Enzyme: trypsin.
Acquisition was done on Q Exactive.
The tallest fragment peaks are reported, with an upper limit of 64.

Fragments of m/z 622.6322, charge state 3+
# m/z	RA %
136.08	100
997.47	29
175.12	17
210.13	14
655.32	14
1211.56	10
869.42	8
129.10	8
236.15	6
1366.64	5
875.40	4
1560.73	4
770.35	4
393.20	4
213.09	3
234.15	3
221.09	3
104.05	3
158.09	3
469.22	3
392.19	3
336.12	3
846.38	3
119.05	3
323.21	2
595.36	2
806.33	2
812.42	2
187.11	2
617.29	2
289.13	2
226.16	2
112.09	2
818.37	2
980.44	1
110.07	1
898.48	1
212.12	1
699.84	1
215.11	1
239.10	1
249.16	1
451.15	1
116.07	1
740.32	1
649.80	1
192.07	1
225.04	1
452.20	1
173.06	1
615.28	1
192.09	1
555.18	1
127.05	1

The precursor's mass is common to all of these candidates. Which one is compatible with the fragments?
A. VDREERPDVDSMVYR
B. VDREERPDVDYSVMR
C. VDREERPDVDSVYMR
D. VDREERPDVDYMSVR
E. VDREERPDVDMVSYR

VDREERPDVDSVYMR, listed as C. Matching b and y ions: 11 for A, 11 for B, 13 for C, 10 for D and 10 for E.

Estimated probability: 99%
Ion assignments: 104.05 imm M, 112.09 imm R-NH3, 136.08 imm Y, 158.09 y1-NH3, 175.12 y1, 187.11 a2, 213.09 int(PD), 215.11 b2, 289.13 y2-NH3, 393.20 b6++, 452.20 y3-NH3, 469.22 y3, 649.80 b11++, 655.32 y5, 770.35 y6, 846.38 b14++, 869.42 y7, 875.40 y14-NH3++, 980.44 b8-NH3, 997.47 b8, 1211.56 b10, 1366.64 y11, 1560.73 b13